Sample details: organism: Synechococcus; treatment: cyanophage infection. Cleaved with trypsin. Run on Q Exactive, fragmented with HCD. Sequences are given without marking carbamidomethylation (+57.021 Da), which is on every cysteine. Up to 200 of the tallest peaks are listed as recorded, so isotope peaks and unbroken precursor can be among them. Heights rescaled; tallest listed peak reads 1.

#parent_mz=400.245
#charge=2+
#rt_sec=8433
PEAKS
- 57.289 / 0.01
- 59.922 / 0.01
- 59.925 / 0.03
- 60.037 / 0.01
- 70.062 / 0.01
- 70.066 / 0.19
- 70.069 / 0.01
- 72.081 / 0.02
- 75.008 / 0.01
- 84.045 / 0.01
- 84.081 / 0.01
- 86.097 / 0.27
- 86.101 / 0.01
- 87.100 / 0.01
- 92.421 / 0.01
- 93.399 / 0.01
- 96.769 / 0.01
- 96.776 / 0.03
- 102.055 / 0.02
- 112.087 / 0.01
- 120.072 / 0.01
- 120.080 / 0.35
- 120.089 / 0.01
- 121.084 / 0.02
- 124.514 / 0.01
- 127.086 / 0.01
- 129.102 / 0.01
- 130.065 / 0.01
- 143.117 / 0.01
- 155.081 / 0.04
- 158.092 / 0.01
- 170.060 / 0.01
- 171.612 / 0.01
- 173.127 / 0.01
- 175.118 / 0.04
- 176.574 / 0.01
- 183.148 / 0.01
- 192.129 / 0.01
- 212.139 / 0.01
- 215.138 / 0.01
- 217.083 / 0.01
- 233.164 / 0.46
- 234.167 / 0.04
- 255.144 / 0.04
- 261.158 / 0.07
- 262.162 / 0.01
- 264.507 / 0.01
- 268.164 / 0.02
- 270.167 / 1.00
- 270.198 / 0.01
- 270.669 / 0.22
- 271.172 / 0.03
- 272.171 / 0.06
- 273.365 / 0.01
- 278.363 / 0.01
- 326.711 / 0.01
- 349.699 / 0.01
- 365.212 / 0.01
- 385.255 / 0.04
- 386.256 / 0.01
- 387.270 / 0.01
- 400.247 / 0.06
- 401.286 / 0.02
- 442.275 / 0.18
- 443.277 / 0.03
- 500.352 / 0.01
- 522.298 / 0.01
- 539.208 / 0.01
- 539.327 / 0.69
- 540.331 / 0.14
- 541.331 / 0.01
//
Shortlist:
  FLPGLPR, 0.99
Modifications: none | Formula: C39H62N10O8 | Monoisotopic mass: 798.4752 Da | Backbone bonds with an ion: 6 of 6 | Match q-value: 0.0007
Matched peaks:
y1+ 175.118
y2+ 272.171
y3+ 385.255
y4+ 442.275
y5+ 539.327
y5++ 270.167
y6++ 326.711
b2+ 261.158
y1-NH3+ 158.092
y2-NH3+ 255.144
y5-NH3+ 522.298
a2+ 233.164
int PG-CO 127.086
int PG 155.081
int LPG 268.164
imm P 70.066
imm L/I 86.097
imm R-NH3 112.087
imm F 120.080
imm L/I M+1 87.100
imm F M+1 121.084
a2+ M+1 234.167
b2+ M+1 262.162
y5++ M+1 270.669
y5++ M+2 271.172
y3+ M+1 386.256
y4+ M+1 443.277
y5+ M+1 540.331
y5+ M+2 541.331